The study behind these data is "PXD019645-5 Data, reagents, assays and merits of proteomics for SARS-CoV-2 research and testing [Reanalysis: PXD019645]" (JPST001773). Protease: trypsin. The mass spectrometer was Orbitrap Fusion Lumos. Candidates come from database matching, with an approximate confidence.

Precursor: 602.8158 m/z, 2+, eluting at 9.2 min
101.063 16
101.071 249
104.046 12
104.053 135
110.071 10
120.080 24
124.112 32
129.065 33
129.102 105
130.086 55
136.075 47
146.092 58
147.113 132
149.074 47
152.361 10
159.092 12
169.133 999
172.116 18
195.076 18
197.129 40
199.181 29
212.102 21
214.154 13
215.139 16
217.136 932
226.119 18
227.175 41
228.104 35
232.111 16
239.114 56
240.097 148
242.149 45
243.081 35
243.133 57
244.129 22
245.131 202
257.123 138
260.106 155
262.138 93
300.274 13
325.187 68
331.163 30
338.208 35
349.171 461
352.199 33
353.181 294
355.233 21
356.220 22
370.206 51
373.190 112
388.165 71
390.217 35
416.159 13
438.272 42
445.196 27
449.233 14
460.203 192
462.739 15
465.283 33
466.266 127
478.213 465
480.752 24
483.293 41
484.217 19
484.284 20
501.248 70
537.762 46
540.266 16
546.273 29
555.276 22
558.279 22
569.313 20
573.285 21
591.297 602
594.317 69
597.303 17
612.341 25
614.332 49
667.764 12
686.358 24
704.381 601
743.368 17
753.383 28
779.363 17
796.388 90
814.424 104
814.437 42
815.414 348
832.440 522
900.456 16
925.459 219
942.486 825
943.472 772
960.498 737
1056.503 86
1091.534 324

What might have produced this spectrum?
LMQQLLESDK 0.99

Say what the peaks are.
mz,ion
101.071,Imm-Q
104.053,Imm-M
129.102,y1-H2O
130.086,y1-NH3
147.113,y1
199.181,internal LL-CO
214.154,internal QL-CO
215.139,internal LE-CO
217.136,a2
227.175,internal LL
232.111,internal MQ-CO
242.149,internal QL
243.133,internal LE
244.129,y2-H2O
245.131,b2
257.123,internal QQ
260.106,internal MQ
262.138,y2
331.163,y3-H2O
338.208,internal LLE-H2O
349.171,y3
355.233,internal QLL
356.220,internal LLE
370.206,internal QQL
373.190,b3
388.165,internal MQQ
460.203,y4-H2O
478.213,y4
480.752,y8++
483.293,internal QQLL
484.217,b4-NH3
501.248,b4
537.762,y9-NH3++
546.273,y9++
573.285,y5-H2O
591.297,y5
597.303,b5-NH3
614.332,b5
704.381,y6
815.414,y7-NH3
832.440,y7
942.486,y8-H2O
943.472,y8-NH3
960.498,y8
1091.534,y9

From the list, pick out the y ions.
y1, y2, y3, y4, y5, y6, y7, y8 and y9.